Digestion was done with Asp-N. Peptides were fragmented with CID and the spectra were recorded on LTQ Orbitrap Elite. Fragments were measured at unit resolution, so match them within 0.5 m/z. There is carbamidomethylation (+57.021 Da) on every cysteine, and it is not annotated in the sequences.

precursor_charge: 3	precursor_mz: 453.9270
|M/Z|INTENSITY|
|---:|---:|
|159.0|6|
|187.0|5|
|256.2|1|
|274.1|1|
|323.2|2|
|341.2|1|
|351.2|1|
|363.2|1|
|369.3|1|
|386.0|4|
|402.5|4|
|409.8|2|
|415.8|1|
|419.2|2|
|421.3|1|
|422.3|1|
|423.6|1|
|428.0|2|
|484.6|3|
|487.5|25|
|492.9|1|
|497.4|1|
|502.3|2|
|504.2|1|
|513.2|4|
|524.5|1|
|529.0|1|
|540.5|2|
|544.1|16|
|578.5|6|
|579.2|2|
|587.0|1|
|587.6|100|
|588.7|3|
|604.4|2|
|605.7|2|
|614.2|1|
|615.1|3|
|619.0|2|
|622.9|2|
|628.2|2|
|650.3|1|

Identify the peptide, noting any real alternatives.
DASLGLAKCLAIK (almost certain)

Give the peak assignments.
y7^2 (402.5), y9^2 +GL (487.5), y10^2 +L (544.1), y11^2 +S (587.6), b2 +DA (187.0), b7 (628.2), y11-H2O^2 (578.5), a2 (159.0)

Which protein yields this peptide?
FACT complex subunit spt16 (spt16, O94267), residues 164 to 176.

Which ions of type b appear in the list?
b2 and b7.

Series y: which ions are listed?
y7, y9, y10 and y11.